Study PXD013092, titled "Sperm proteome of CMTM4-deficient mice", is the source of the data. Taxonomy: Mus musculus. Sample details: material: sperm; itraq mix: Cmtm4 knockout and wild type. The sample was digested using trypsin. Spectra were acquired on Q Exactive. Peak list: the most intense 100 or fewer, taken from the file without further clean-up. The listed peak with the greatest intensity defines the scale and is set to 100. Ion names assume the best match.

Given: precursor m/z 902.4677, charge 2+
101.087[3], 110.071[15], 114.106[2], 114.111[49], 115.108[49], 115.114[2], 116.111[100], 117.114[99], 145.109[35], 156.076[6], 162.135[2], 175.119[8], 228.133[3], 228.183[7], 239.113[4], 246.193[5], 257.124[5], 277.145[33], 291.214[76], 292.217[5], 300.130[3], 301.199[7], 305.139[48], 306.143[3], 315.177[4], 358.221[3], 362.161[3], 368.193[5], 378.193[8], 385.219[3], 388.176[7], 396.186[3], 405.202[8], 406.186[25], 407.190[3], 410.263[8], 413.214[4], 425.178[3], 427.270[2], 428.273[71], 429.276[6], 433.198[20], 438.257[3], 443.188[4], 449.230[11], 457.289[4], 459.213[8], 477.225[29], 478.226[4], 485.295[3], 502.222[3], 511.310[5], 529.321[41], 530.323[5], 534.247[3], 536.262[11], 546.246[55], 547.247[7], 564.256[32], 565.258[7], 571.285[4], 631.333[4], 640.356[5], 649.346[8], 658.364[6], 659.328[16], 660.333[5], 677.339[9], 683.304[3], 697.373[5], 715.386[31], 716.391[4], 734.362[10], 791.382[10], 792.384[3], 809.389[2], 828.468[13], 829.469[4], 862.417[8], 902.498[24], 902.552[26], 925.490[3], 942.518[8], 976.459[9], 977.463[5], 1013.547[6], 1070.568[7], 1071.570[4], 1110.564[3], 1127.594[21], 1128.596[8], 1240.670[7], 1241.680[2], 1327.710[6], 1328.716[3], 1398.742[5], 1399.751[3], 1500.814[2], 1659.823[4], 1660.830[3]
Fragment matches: reporter (116.111), reporter (117.114), y1 (291.214), y2 (428.273), b4-H2O (546.246), reporter (115.108), reporter (114.111), b1 (305.139), y3 (529.321), cleaved tag (145.109), a1 (277.145), b4 (564.256), y5 (715.386), b3 (477.225), b2 (406.186), y10 (1127.594), b5-H2O (659.328), immonium H (110.071), y6 (828.468), a3 (449.230), a4 (536.262), b6 (734.362), b7 (791.382), b9 (976.459), b5 (677.339), a2 (378.193), y10 13C (1128.596), b3-H2O (459.213), b8 (862.417), a5 (649.346), y2-H2O (410.263), y7 (942.518), b4-H2O 13C (547.247), y11 (1240.670), b2-H2O (388.176), y9 (1070.568), b4 13C (565.258), y4 (658.364), y8 (1013.547), y12 (1327.710), y2 13C (429.276), y3 13C (530.323), b5-H2O 13C (660.333), y5-H2O (697.373), y1 13C (292.217), y4-H2O (640.356), y3-H2O (511.310), b9 13C (977.463), y13 (1398.742), TH internal (239.113), b3 13C (478.226), y6 13C (829.469), y9 13C (1071.570), y5 13C (716.391), GETH internal (425.178), b7 13C (792.384), NL internal (228.133), b1 13C (306.143), y10-NH3 (1110.564), y12 13C (1328.716), y13 13C (1399.751), b2 13C (407.190), y7-NH3 (925.490), GGAN internal (300.130), y11 13C (1241.680), reporter (115.114), reporter (114.106)
Ranked matches:
* [iTRAQ4plex]-C[Carbamidomethyl]TASLGGANLGETHK[iTRAQ4plex] [0.99]
Theoretical neutral mass: 1802.9189 Da; Share of listed intensity explained: 85%; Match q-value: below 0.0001; Measured neutral mass: 1802.921 Da